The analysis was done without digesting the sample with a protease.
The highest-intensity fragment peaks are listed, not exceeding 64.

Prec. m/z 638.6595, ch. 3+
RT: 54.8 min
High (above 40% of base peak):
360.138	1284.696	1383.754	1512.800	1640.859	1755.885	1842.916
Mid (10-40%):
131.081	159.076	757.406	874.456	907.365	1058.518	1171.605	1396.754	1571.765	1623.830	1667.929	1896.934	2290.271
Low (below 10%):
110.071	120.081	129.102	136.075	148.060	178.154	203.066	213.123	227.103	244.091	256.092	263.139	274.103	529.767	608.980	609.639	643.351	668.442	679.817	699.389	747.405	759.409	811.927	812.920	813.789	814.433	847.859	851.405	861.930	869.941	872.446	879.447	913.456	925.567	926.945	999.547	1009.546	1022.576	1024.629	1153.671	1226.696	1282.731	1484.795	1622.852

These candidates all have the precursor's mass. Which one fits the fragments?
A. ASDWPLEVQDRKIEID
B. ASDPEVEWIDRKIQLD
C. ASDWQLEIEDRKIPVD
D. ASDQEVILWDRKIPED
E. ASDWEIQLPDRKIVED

Option: D; peptide: ASDQEVILWDRKIPED.

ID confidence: secure, 99%
Assigned peaks:
| m/z | ion |
|---|---|
| 360.138 | y3 |
| 872.446 | y7 |
| 1058.518 | y8 |
| 529.767 | y8(2+) |
| 1171.605 | y9 |
| 1284.696 | y10 |
| 1383.754 | y11 |
| 1512.800 | y12 |
| 1640.859 | y13 |
| 1755.885 | y14 |
| 1842.916 | y15 |
| 159.076 | b2 |
| 274.103 | b3 |
| 1622.852 | y13-H2O |
| 1623.830 | y13-NH3 |
| 811.927 | y13-H2O(2+) |
| 869.941 | y14-NH3(2+) |
| 913.456 | y15-NH3(2+) |
| 256.092 | b3-H2O |
| 131.081 | a2 |
| 203.066 | internal SD |
| 227.103 | internal PE |
| 244.091 | internal DQ |